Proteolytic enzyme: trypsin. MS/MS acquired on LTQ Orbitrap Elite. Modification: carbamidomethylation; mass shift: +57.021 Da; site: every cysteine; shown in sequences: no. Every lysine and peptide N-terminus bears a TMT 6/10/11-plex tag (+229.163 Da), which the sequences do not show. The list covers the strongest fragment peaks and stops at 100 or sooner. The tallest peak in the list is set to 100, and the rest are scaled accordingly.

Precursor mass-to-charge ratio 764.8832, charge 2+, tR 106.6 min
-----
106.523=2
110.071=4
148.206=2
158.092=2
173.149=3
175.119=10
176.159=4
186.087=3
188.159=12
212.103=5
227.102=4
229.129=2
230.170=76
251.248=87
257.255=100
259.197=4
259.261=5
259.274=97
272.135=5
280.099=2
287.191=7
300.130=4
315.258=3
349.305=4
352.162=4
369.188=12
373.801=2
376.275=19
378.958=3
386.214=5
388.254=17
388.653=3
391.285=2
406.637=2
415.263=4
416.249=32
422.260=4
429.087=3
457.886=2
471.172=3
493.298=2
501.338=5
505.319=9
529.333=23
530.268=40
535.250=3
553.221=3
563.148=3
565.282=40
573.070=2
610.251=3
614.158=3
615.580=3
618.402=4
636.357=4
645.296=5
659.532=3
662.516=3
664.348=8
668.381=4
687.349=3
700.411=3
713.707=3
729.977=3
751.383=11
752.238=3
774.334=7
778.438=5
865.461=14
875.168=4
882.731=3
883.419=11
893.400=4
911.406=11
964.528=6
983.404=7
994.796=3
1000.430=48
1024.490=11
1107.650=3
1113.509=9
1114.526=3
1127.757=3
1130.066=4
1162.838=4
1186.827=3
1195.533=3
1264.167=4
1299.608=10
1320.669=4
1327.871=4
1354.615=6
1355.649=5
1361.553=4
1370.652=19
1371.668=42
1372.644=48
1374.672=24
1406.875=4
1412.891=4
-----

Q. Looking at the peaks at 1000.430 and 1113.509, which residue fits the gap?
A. The gap equals 113.079 and corresponds to leucine or isoleucine (L/I), which has a residue mass of 113.084.

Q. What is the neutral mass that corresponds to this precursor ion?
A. (m/z − 1.00728) × 2 = 1527.752 Da.

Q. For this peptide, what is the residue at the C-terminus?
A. Arginine, R.

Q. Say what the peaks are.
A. y1 175.119; y3 386.214; y5 530.268; y6 645.296; y7 774.334; y9 1000.430; y10 1113.509; b1 416.249; b2 529.333; y1-NH3 158.092; y2-NH3 272.135; y3-NH3 369.188; y9-NH3 983.404; a1 388.254; a2 501.338; int(PEED) 471.172; whole tag 230.170

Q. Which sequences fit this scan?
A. WIPEEDGSPNR
Estimated confidence: very high, 99%

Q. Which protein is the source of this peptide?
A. Adducin (MGAL_10B092214, A0A8B6HF54), residues 465 to 475.

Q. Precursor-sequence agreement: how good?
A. A theoretical m/z of 764.8833 puts the error at -0.1 ppm.